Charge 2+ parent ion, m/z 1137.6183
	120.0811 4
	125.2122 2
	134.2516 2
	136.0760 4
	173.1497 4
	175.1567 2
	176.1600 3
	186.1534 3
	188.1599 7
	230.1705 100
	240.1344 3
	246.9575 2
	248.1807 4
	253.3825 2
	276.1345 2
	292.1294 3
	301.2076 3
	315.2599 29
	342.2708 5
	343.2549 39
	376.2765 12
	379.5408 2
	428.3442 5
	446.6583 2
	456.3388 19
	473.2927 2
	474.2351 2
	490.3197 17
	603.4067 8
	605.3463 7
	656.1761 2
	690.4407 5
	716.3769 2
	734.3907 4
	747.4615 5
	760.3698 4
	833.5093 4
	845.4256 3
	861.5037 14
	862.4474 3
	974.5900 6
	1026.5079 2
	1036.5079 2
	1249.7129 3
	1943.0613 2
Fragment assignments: 120.0811: F immonium, 136.0760: Y immonium, 230.1705: tag ion, 276.1345: internal-FQ, 292.1294: internal-QY, 315.2599: a1, 343.2549: b1, 376.2765: y1, 428.3442: a2, 456.3388: b2, 473.2927: y2-NH3, 490.3197: y2, 603.4067: b3, 605.3463: y3, 690.4407: b4, 716.3769: y4-H2O, 734.3907: y4, 747.4615: b5, 833.5093: a6, 845.4256: y5-NH3, 861.5037: b6, 862.4474: y5, 974.5900: b7, 1249.7129: b9
Candidates, best first:
1. [+229.1629]-IIFSGNLFQYQEDNK[+229.1629] - 0.99
PTMs: a TMT 6/10/11-plex tag on the N-terminus and a TMT 6/10/11-plex tag on K15
Monoisotopic mass: 2273.2098 Da
Precursor error: +5.4 ppm
Bonds covered: 13 of 14
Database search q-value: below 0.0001
Protein match: Protein Niban 2 (Niban2, Q8R1F1)

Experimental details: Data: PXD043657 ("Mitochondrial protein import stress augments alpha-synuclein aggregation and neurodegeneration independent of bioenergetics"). This sample is of Mus musculus origin. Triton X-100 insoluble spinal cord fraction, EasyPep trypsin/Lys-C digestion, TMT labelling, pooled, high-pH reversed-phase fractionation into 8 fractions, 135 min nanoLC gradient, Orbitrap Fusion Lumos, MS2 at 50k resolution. Sample details: material: spinal cord, Triton X-100 insoluble fraction; extract: 0.5% Triton X-100 insoluble fraction. Proteins were digested with trypsin. Spectrometer: Orbitrap Fusion Lumos.